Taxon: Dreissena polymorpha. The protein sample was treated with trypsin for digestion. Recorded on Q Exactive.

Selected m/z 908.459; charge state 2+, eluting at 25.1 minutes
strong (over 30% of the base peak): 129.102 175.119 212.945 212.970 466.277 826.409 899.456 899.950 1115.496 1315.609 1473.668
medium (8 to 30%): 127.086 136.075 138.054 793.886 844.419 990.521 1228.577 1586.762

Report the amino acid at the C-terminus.
It is arginine (R).

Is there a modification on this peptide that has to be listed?
Negative.

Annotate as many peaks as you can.
175.119 -> y1 | 466.277 -> y3 | 826.409 -> y7 | 1115.496 -> y10 | 1228.577 -> y11 | 1315.609 -> y12 | 1473.668 -> y14 | 1586.762 -> y15 | 793.886 -> y15^2 | 844.419 -> y16^2 | 990.521 -> b10 | 899.456 -> parent-18^2 | 899.950 -> parent-17^2 | 136.075 -> imm Y

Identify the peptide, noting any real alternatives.
KTLGTSISSDTSGDYKR
How sure: confident